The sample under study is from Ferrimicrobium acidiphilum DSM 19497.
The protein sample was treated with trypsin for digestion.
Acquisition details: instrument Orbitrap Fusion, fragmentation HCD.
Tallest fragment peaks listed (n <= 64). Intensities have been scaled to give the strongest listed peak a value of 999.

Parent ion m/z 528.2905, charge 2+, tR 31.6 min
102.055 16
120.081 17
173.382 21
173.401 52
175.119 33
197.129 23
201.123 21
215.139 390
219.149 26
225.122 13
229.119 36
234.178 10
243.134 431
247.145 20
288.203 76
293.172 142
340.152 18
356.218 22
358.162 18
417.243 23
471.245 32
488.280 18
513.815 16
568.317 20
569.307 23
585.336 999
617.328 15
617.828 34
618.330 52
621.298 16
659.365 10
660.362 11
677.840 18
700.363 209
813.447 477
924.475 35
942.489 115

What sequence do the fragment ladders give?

For the precursor at m/z 528.2905 in charge state 2+, the neutral mass is 1054.566 Da.

y ladder, starting at 19.018 for water plus a proton, read from the C-terminus:
y1 175.119: +156.101 = R
y2 288.203: +113.084 = L/I
y3 417.243: +129.040 = E
y4 488.280: +71.037 = A
y5 585.336: +97.056 = P
y6 700.363: +115.027 = D
y7 813.447: +113.084 = L/I
y8 942.489: +129.042 = E
Last y ion to whole peptide (MH+): 113.08 = L/I

b series, N-terminal residue first, counted from a proton (1.007):
b2 243.134: +242.127 = a gap, perhaps E + L/I, or K + N
b3 356.218: +113.084 = L/I
b4 471.245: +115.027 = D

Spectrum assigned to LELDPAEIR (calc. 1054.566 Da). The mass differences alone cannot distinguish L from I.

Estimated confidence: 0.99
Peak identities: 175.119 is y1; 288.203 is y2; 417.243 is y3; 488.280 is y4; 585.336 is y5; 293.172 is y5 2+; 700.363 is y6; 813.447 is y7; 942.489 is y8; 243.134 is b2; 356.218 is b3; 471.245 is b4; 924.475 is y8-H2O; 225.122 is b2-H2O; 215.139 is a2; 201.123 is LD-CO internal; 229.119 is LD internal; 340.152 is ELD-H2O internal; 358.162 is ELD internal; 102.055 is immonium E